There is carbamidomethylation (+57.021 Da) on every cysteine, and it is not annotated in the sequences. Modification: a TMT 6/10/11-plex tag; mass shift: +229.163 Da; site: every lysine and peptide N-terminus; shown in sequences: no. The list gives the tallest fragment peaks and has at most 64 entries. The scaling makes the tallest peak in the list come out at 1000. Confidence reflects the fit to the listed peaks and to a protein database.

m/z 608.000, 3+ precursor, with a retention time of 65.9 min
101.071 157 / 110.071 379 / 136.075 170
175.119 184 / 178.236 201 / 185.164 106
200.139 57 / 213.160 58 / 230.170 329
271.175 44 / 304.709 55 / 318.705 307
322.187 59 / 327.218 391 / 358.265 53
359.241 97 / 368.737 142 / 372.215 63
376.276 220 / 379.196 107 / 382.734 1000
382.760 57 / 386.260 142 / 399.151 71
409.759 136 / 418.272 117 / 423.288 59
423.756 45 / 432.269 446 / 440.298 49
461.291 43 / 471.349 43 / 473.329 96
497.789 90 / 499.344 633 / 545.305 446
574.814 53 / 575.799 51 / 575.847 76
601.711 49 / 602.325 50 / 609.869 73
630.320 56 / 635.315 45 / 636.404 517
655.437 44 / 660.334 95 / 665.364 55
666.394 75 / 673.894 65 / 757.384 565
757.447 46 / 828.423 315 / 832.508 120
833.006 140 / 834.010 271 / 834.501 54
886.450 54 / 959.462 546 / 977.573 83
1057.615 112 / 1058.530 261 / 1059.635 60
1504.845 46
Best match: GVLHQVMAPDGEALR
Probability correct: 99%
Alternatives: none found
PTMs: only the fixed ones
Theoretical neutral mass: 1820.9770 Da
Matched intensity: 67%
Bonds covered: 11 of 14
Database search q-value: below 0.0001
Source protein: J domain-containing protein (DNAJC11, A0ABI8A345)
Taxon: Felis catus
Neutral mass: 1820.978 Da
Stretches of unproven order: G1-V2, G11-E12, A13-L14
Peak assignments:
175.119 → y1 +R
359.241 → y3 +AL
545.305 → y5 +GE
660.334 → y6 +D
757.384 → y7 +P
379.196 → y7^2+
828.423 → y8 +A
959.462 → y9 +M
1058.530 → y10 +V
386.260 → b2 +GV
499.344 → b3 +L
636.404 → b4 +H
318.705 → b4^2+
382.734 → b5^2+ +Q
432.269 → b6^2+ +V
497.789 → b7^2+ +M
271.175 → y2-NH3
423.756 → b6-NH3^2+
358.265 → a2
471.349 → a3
602.325 → prec-NH3^3+
185.164 → VL-CO internal
213.160 → VL internal
399.151 → PDGE internal
101.071 → imm(Q)
110.071 → imm(H)
230.170 → tag ion

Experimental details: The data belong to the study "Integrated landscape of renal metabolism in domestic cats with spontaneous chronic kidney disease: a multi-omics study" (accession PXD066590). Sample origin: Felis catus. Sample conditions: material: kidney cortex. The proteins had been digested by trypsin. Mass spectrometer: Orbitrap Fusion Lumos.